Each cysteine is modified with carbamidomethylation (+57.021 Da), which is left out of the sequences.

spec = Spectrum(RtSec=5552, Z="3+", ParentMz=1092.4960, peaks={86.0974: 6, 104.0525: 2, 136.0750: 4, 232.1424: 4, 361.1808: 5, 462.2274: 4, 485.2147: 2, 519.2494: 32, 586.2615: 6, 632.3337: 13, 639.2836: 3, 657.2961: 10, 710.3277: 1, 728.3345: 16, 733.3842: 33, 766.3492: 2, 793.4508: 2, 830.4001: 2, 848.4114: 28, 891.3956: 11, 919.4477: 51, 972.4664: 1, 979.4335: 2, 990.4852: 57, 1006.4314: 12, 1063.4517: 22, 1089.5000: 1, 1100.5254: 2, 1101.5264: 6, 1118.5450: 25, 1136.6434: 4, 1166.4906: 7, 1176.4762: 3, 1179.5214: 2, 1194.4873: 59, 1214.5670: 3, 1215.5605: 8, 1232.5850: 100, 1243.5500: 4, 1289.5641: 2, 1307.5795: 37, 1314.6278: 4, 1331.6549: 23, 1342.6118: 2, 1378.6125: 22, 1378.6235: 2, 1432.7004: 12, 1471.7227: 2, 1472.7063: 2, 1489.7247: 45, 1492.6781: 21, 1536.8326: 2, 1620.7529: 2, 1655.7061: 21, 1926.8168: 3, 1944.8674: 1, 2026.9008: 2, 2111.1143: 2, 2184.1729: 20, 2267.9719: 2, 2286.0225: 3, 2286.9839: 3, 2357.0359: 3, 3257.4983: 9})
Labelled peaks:
m/z 232.1424: y2
m/z 361.1808: y3
m/z 462.2274: y4
m/z 519.2494: y5
m/z 632.3337: y6
m/z 733.3842: y7
m/z 848.4114: y8
m/z 919.4477: y9
m/z 990.4852: y10
m/z 1118.5450: y11
m/z 1232.5850: y12
m/z 1331.6549: y13
m/z 1432.7004: y14
m/z 1489.7247: y15
m/z 1620.7529: y16
m/z 485.2147: b4
m/z 586.2615: b5
m/z 657.2961: b6
m/z 728.3345: b7
m/z 891.3956: b8
m/z 1006.4314: b9
m/z 1063.4517: b10
m/z 1194.4873: b11
m/z 1307.5795: b12
m/z 1378.6125: b13
m/z 1655.7061: b15
m/z 2286.0225: b21
m/z 2357.0359: b22
m/z 830.4001: y8-18
m/z 972.4664: y10-18
m/z 1100.5254: y11-18
m/z 1101.5264: y11-17
m/z 1214.5670: y12-18
m/z 1215.5605: y12-17
m/z 1314.6278: y13-17
m/z 1471.7227: y15-18
m/z 1472.7063: y15-17
m/z 639.2836: b6-18
m/z 710.3277: b7-18
m/z 1176.4762: b11-18
m/z 1289.5641: b12-18
m/z 1926.8168: b18-18
m/z 2267.9719: b21-18
m/z 1166.4906: a11
m/z 86.0974: imm(L/I)
m/z 104.0525: imm(M)
m/z 136.0750: imm(Y)
Best hit: AFEHTAAYDGMIANYMGTVNQAADTLGTEGR (prob. 0.99)
Elemental formula: C139H211N39O49S2; Mass error: +0.1 ppm; Intensity explained: 90%; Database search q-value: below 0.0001; Protein match: Bifunctional purine biosynthesis protein PurH (purH, A0A5E7W9Q4); Location: 180-210; Organism: Pseudomonas fluorescens; Order taken from the database: A1-H4, N14-Y15, G30-R31

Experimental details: Sample from Pseudomonas fluorescens. The protease here was trypsin. The mass spectrometer used for acquisition was TripleTOF 6600.